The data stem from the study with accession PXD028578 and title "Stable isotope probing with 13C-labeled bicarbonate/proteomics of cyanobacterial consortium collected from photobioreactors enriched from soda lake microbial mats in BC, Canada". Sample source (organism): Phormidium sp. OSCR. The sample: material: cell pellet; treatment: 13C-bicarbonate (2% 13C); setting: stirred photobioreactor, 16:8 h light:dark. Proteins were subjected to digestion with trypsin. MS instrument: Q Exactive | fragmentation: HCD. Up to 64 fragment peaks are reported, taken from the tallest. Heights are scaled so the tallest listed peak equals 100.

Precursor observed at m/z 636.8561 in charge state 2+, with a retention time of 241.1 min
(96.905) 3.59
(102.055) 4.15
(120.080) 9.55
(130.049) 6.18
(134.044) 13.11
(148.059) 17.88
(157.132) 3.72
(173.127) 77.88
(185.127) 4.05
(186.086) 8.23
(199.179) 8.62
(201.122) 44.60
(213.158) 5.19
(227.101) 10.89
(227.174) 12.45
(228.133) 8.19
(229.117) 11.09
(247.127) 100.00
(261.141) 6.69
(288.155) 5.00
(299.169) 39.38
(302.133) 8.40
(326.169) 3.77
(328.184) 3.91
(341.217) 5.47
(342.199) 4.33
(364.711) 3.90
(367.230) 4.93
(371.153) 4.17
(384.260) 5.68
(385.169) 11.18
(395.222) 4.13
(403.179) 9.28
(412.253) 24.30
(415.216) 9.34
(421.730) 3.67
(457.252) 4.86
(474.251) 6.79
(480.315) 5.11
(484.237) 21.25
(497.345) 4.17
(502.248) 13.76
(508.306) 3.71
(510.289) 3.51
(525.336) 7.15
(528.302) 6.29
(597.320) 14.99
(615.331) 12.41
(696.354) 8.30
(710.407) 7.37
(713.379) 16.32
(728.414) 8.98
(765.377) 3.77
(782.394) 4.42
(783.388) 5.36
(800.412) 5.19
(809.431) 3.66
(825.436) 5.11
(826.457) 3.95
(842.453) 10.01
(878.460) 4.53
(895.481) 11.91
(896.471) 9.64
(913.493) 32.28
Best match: SLSDVLLNAILD, probability 0.99
Formula: C56H97N13O20
Intensity explained: 76%
Measured neutral mass: 1271.698 Da
Fragment annotation:
(96.905) 3.59 "n/a"
(102.055) 4.15 "n/a"
(120.080) 9.55 "n/a"
(130.049) 6.18 "n/a"
(134.044) 13.11 "y1"
(148.059) 17.88 "n/a"
(157.132) 3.72 "int. AI-CO"
(173.127) 77.88 "a2"
(185.127) 4.05 "int. AI"
(186.086) 8.23 "int. NA"
(199.179) 8.62 "int. LL-CO"
(201.122) 44.60 "b2"
(213.158) 5.19 "int. VL"
(227.101) 10.89 "n/a"
(227.174) 12.45 "int. LL"
(228.133) 8.19 "int. LN"
(229.117) 11.09 "y2-H2O"
(247.127) 100.00 "y2"
(261.141) 6.69 "n/a"
(288.155) 5.00 "b3"
(299.169) 39.38 "int. LNA"
(302.133) 8.40 "int. SDV"
(326.169) 3.77 "n/a"
(328.184) 3.91 "int. DVL"
(341.217) 5.47 "int. LLN"
(342.199) 4.33 "y3-H2O"
(364.711) 3.90 "n/a"
(367.230) 4.93 "n/a"
(371.153) 4.17 "n/a"
(384.260) 5.68 "n/a"
(385.169) 11.18 "b4-H2O"
(395.222) 4.13 "n/a"
(403.179) 9.28 "b4"
(412.253) 24.30 "int. LLNA"
(415.216) 9.34 "int. LSDV"
(421.730) 3.67 "n/a"
(457.252) 4.86 "n/a"
(474.251) 6.79 "a5"
(480.315) 5.11 "n/a"
(484.237) 21.25 "b5-H2O"
(497.345) 4.17 "n/a"
(502.248) 13.76 "b5"
(508.306) 3.71 "n/a"
(510.289) 3.51 "n/a"
(525.336) 7.15 "n/a"
(528.302) 6.29 "n/a"
(597.320) 14.99 "b6-H2O"
(615.331) 12.41 "b6"
(696.354) 8.30 "n/a"
(710.407) 7.37 "b7-H2O"
(713.379) 16.32 "n/a"
(728.414) 8.98 "b7"
(765.377) 3.77 "n/a"
(782.394) 4.42 "n/a"
(783.388) 5.36 "n/a"
(800.412) 5.19 "n/a"
(809.431) 3.66 "n/a"
(825.436) 5.11 "b8-NH3"
(826.457) 3.95 "n/a"
(842.453) 10.01 "b8"
(878.460) 4.53 "n/a"
(895.481) 11.91 "b9-H2O"
(896.471) 9.64 "b9-NH3"
(913.493) 32.28 "b9"